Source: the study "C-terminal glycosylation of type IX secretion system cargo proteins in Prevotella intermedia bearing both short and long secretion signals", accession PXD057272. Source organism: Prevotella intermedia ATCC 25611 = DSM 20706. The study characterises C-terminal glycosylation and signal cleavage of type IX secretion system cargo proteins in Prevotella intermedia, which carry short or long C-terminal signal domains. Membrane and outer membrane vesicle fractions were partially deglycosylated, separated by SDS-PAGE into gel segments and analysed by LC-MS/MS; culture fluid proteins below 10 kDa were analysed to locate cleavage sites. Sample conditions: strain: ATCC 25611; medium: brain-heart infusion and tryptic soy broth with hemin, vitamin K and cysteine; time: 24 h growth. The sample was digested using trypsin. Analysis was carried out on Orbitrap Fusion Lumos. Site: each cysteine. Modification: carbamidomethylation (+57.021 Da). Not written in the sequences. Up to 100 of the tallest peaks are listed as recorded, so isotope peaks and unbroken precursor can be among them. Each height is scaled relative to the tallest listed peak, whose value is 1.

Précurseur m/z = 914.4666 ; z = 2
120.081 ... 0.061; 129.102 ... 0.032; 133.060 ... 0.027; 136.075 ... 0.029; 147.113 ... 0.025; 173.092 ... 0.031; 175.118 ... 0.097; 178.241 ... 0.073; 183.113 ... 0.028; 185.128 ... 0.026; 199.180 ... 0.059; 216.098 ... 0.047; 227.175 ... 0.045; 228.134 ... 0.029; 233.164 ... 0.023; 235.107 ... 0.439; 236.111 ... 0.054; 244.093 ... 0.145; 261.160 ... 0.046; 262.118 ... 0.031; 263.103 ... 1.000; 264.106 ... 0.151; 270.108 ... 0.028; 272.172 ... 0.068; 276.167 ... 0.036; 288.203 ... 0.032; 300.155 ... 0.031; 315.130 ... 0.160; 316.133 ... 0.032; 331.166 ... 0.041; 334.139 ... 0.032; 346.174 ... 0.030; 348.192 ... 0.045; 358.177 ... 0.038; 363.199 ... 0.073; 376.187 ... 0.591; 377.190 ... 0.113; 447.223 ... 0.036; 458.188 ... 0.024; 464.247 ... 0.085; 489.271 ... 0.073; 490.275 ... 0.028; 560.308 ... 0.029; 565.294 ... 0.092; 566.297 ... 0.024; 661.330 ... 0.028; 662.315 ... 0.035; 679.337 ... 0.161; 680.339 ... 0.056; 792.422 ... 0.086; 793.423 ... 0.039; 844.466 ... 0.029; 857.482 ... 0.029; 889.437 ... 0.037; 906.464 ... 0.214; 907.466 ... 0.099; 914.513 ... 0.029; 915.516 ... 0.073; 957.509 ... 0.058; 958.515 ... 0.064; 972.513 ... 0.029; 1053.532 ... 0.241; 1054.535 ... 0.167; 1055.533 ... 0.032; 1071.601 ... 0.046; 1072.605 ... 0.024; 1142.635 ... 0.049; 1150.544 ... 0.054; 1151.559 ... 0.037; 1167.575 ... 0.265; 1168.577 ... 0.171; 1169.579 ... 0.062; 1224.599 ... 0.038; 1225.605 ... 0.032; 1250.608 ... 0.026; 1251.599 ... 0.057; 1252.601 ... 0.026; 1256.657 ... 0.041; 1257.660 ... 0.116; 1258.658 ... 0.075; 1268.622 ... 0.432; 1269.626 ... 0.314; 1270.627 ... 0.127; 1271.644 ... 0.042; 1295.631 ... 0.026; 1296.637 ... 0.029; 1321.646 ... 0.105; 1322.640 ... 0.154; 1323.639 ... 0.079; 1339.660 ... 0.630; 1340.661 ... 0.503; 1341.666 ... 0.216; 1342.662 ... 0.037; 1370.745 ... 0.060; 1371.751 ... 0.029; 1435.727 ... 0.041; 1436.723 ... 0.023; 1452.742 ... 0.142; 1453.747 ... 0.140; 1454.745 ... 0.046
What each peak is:
- 175.118: y1
- 276.167: y2
- 363.199: y3
- 464.247: y4
- 565.294: y5
- 679.337: y6
- 792.422: y7
- 906.464: y8
- 1053.532: y9
- 1167.575: y10
- 1268.622: y11
- 1339.660: y12
- 1452.742: y13
- 263.103: b2
- 376.187: b3
- 489.271: b4
- 560.308: b5
- 346.174: y3-NH3
- 447.223: y4-NH3
- 661.330: y6-H2O
- 662.315: y6-NH3
- 889.437: y8-NH3
- 1150.544: y10-NH3
- 1250.608: y11-H2O
- 1251.599: y11-NH3
- 1321.646: y12-H2O
- 1322.640: y12-NH3
- 1435.727: y13-NH3
- 358.177: b3-H2O
- 235.107: a2
- 348.192: a3
- 173.092: int. AT
- 185.128: int. IA
- 199.180: int. LI-CO
- 216.098: int. TN
- 227.175: int. LI
- 228.134: int. NL
- 233.164: int. FL-CO
- 261.160: int. FL
- 262.118: int. NF
- 120.081: Imm-F
- 236.111: a2 13C
- 264.106: b2 13C
- 377.190: b3 13C
- 490.275: b4 13C
- 566.297: y5 13C
- 680.339: y6 13C
- 793.423: y7 13C
- 907.466: y8 13C
- 1054.535: y9 13C
- 1055.533: y9 13C2
- 1168.577: y10 13C
- 1169.579: y10 13C2
- 1252.601: y11-NH3 13C
- 1269.626: y11 13C
- 1270.627: y11 13C2
- 1323.639: y12-NH3 13C
- 1340.661: y12 13C
- 1341.666: y12 13C2
- 1342.662: y12 13C3
- 1436.723: y13-NH3 13C
- 1453.747: y13 13C
- 1454.745: y13 13C2
Best hit: DFLIATNFNLNTTSTR
Conf.: 0.99
Mods: none
Elemental formula: C80H126N22O27
Calculated mass: 1826.9163 Da
Precursor mass error: +1.3 ppm
Share of listed intensity explained: 82%
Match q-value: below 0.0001
Precursor neutral mass: 1826.919 Da
Residues whose order the peaks leave open: D1-F2